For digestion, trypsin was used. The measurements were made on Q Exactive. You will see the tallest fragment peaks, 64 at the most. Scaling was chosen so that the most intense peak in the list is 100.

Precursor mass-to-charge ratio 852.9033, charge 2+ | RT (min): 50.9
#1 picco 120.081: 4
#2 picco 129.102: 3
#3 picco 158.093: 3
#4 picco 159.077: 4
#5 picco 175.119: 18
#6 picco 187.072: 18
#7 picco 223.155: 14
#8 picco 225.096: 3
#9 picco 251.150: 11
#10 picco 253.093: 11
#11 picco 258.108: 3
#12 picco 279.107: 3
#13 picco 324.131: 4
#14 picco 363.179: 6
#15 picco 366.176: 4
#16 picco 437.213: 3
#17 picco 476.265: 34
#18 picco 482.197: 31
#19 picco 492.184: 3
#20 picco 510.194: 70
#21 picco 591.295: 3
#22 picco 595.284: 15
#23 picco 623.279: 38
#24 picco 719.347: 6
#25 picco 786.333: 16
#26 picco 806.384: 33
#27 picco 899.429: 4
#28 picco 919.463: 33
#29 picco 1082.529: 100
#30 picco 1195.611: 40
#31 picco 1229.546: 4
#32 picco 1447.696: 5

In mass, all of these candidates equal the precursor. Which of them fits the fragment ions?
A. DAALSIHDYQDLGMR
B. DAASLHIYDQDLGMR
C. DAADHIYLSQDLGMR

C
Matched b and y fragment ions: 9 for A, 10 for B and 17 for C.

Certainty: secure, 99%
Interpreted peaks: y9 = 1082.529, b5 = 510.194, y10 = 1195.611, b6 = 623.279, y4 = 476.265, y7 = 806.384, y8 = 919.463, a5 = 482.197, y1 = 175.119, b2 = 187.072, b7 = 786.333, a6 = 595.284, internal HI-CO = 223.155, internal HI = 251.150, internal DH = 253.093, y3 = 363.179, y6 = 719.347, y12 = 1447.696, internal DHI = 366.176, a2 = 159.077, b8 = 899.429, internal ADH = 324.131, b11 = 1229.546, y1-NH3 = 158.093, b5-H2O = 492.184, b3 = 258.108, internal ADHI = 437.213, y5 = 591.295, internal DH-CO = 225.096